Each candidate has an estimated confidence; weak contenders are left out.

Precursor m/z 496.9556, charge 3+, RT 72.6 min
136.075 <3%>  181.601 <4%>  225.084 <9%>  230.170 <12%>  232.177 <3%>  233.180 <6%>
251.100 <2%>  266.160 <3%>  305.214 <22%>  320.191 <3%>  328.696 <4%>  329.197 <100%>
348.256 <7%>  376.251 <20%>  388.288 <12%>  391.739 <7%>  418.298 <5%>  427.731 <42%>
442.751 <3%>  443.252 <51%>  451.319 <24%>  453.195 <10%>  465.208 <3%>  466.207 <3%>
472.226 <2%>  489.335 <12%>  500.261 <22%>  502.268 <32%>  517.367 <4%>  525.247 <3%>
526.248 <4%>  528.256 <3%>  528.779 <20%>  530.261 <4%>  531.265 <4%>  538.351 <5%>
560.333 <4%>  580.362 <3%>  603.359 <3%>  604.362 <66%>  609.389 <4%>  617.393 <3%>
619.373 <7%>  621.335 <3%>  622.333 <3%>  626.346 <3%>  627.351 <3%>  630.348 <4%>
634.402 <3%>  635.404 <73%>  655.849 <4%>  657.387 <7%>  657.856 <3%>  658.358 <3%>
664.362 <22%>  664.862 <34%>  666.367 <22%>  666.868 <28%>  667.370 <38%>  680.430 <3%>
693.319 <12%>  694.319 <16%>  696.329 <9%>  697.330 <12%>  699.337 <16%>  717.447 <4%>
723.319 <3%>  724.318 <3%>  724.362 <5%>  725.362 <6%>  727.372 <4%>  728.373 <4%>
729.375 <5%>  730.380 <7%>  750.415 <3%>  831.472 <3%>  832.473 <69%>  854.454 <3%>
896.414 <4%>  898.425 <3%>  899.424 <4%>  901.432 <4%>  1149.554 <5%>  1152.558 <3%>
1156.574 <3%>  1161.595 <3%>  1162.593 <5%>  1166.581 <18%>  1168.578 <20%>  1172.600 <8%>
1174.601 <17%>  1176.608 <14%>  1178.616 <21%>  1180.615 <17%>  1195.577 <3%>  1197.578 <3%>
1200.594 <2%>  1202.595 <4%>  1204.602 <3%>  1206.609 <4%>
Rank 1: (tmtpro)-ALDLDPSK(tmtpro), carrying a sodium ion in place of a proton (+21.982 Da) at an undetermined site
Confidence in the match: probable
Not ruled out: none found
Source protein: 3-ketoacyl-CoA thiolase, mitochondrial (Acaa2, Q8BWT1)
Neutral mass: 1487.845 Da
Explained peaks: 635.404 y(3), 604.362 b(3), 443.252 y(5)++, 451.319 y(1), 305.214 whole tag, 376.251 b(1), 489.335 b(2), 348.256 a(1), 538.351 y(2), 717.447 b(4), 854.454 b(5), 617.393 y(3)-H2O

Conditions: Taxon: Mus musculus. The sample: material: liver; mixed channels: liver from 8 mouse strains (129S1/SvImJ, A/J, C57BL/6J, CAST/EiJ, NOD/ShiLtJ, NZO/HlLtJ, PWK/PhJ, WSB/EiJ). The digesting enzyme was trypsin. Instrument: Orbitrap Eclipse; fragmentation: HCD.